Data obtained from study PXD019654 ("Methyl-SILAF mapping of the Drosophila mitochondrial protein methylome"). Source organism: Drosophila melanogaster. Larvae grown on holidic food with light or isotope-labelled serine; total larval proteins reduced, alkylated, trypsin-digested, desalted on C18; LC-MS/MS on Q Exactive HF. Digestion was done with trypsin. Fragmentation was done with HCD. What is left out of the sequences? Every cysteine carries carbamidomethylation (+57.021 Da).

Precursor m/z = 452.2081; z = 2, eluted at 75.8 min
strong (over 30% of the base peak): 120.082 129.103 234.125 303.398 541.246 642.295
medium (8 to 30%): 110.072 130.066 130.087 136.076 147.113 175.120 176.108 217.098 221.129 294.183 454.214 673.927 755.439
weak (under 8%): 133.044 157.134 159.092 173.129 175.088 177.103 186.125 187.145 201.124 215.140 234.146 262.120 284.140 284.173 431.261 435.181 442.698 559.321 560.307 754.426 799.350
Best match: NFTSCFK
Match confidence: firm, 99%
Lower-ranked matches: none
Formula: C40H58N10O12S; Theoretical neutral mass: 902.3956 Da; Precursor error: +6.6 ppm; Bond coverage: 5 of 6; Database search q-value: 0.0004
Peak identities: 120.082 imm F; 129.103 y1-H2O; 130.087 y1-NH3; 133.044 imm C(cam); 147.113 y1; 234.125 a2; 262.120 b2; 294.183 y2; 454.214 y3; 541.246 y4; 642.295 y5